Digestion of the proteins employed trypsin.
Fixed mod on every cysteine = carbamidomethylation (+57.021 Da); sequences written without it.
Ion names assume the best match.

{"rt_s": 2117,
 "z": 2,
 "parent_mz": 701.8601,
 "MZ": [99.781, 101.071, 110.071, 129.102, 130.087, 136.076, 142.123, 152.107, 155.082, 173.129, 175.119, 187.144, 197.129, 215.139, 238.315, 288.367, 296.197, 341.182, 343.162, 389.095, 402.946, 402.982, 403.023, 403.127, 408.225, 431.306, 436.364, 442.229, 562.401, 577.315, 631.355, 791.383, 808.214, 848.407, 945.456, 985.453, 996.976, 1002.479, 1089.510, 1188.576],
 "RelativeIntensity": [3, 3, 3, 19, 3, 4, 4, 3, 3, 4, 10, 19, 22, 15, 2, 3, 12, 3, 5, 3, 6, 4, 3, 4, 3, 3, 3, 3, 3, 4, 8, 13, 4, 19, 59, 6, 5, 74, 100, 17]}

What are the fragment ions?
y10 at 1089.510 | y9 at 1002.479 | y8 at 945.456 | b2-H2O at 197.129 | y7 at 848.407 | a2 at 187.144 | y11 at 1188.576 | b2 at 215.139 | y6 at 791.383 | b3-H2O at 296.197 | y1 at 175.119 | y5 at 631.355 | y9-NH3 at 985.453 | imm. Q at 101.071 | internal VSGP at 341.182 | internal GP at 155.082

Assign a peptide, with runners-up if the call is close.
* LTVSGPGCTLQNR [99%]

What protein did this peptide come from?
Tripeptidyl-peptidase 2 (A0A5K4EMY1), residues 733 to 745 (not unique: other genes encoding it, 1).

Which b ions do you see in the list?
b2.

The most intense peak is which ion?
The peak at m/z 1089.510 is the ion y10, which here means the last 10 residues (SGPGCTLQNR), charge 1+.